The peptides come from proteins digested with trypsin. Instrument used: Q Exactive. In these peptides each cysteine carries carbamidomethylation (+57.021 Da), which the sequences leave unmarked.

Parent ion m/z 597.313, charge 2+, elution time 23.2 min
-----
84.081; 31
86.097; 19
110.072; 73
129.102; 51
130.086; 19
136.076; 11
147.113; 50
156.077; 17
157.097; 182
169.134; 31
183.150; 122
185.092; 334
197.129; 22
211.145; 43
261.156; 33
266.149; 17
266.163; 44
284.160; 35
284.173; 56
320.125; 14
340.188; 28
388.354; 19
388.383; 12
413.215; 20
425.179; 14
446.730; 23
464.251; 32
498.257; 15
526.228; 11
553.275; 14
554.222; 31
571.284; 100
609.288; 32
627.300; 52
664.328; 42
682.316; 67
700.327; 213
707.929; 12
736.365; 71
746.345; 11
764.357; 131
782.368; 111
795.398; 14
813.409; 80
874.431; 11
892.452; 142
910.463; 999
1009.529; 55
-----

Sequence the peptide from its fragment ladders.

Precursor neutral mass is 1192.611 Da (m/z 597.313, charge state 2+).

y series from the C-terminal end, starting value H2O + H+ (19.018):
y1 147.113: +128.095 = K
y2 284.173: +137.060 = H
y3 413.215: +129.042 = E
y5 571.284: +158.069 = a gap that fits A + S, or G + T (order open)
y6 700.327: +129.043 = E
y7 813.409: +113.082 = L/I
y9 1009.529: +196.120 = a gap that fits P + V (order open)
From the last y ion up to MH+: 184.09 = a gap that fits P + S (order open)

b series, read from the N-terminus, beginning at a proton (1.007):
b2 185.092: +184.085 = a gap that fits P + S (order open)
b3 284.160: +99.068 = V
b 910.463: +626.303 = a gap, not read here
What is left from the last b ion to MH+ less water: 265.15 = a gap that fits H + K (order open)

Across the two ladders, b 284.160 to the complement of y 813.409: 97.06 = P

Sequence with mass gaps: {184.085}VPLE{158.069}EHK. Mass does not tell L from I, so L stands for either.

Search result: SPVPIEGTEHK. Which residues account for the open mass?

- SP: calculated 184.085, observed 184.085
- GT: calculated 158.069, observed 158.069
The whole peptide comes to 1192.609 Da, against 1192.611 measured.

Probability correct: 0.99
Ions assigned:
ion	m/z
imm. K-NH3	84.081
imm. L/I	86.097
imm. H	110.072
y1-H2O	129.102
y1-NH3	130.086
y1	147.113
a2	157.097
PV-CO internal	169.134
PI-CO internal	183.150
b2	185.092
PV internal	197.129
PI internal	211.145
b3-H2O	266.149
y2-H2O	266.163
b3	284.160
y2	284.173
PIE internal	340.188
y3	413.215
GTEH internal	425.179
y8-H2O^2	446.730
PIEGT internal	498.257
y5-H2O	553.275
y5	571.284
PIEGTE internal	627.300
y6-H2O	682.316
y6	700.327
y7-H2O	795.398
y7	813.409
b9-H2O	892.452
b9	910.463
y9	1009.529